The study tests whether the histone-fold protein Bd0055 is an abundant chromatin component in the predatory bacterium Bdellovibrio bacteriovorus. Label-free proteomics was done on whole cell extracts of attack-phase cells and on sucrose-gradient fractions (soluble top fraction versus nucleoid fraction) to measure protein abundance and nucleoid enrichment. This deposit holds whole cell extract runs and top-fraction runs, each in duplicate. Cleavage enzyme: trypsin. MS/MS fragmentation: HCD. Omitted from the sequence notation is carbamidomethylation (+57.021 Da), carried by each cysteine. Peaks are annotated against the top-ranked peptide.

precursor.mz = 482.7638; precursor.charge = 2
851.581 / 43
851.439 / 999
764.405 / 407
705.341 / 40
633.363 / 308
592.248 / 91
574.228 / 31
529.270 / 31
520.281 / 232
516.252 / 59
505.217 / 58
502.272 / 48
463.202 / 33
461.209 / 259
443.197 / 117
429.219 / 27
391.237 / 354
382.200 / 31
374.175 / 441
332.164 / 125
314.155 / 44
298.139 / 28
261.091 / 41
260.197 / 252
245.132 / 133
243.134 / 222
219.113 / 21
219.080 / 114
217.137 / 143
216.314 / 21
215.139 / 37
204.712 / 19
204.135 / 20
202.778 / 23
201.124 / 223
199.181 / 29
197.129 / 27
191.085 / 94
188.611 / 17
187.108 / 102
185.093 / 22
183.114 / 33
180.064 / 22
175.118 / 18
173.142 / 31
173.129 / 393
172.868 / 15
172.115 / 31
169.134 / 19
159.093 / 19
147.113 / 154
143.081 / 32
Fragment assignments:
147.11 → y1
173.13 → a2
183.11 → b2-H2O
191.09 → internal SM-CO
201.12 → b2
215.14 → internal LE-CO
217.14 → internal ML-CO
219.08 → internal SM
243.13 → internal LE
245.13 → internal ML
260.20 → y2
261.09 → internal EM
314.16 → b3-H2O
332.16 → b3
374.18 → internal MLE
391.24 → y3
461.21 → internal SMLE
502.27 → y4-H2O
505.22 → internal MLEM
520.28 → y4
633.36 → y5
764.41 → y6
851.44 → y7
Leading candidate: ISMLEMLK
Certainty: 70%
Not ruled out: ISMLEMIK [25%]
Leucine and isoleucine cannot be told apart here.